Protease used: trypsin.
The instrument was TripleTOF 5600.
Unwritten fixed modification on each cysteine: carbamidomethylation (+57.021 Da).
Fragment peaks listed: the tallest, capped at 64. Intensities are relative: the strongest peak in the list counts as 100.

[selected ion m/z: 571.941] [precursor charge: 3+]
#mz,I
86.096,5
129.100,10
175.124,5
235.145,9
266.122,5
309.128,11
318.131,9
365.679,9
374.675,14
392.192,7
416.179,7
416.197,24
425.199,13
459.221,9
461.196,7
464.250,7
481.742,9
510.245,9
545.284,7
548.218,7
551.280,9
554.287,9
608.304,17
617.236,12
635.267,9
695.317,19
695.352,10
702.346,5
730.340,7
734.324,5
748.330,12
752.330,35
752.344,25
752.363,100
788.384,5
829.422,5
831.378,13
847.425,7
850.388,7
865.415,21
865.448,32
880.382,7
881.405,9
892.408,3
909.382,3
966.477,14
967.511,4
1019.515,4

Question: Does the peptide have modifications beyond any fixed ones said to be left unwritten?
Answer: No modification to report.

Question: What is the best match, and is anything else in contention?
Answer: HADHSSLTLGSGSSTTR
Estimated confidence: 99%

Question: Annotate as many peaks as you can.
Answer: imm. L/I = 86.10; b6-H2O^2+ = 309.13; b6^2+ = 318.13; b7^2+ = 374.68; b8-H2O^2+ = 416.20; b8^2+ = 425.20; b4 = 461.20; y4 = 464.25; b9^2+ = 481.74; b10^2+ = 510.25; b5 = 548.22; y5 = 551.28; y6 = 608.30; b6-H2O = 617.24; b6 = 635.27; b7-H2O = 730.34; b7 = 748.33; y8 = 752.34; b8-H2O = 831.38; y9-H2O = 847.43; y9 = 865.45; y10 = 966.48; b10 = 1019.52

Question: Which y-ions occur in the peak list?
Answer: y4, y5, y6, y8, y9 and y10.

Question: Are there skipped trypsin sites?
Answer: None present.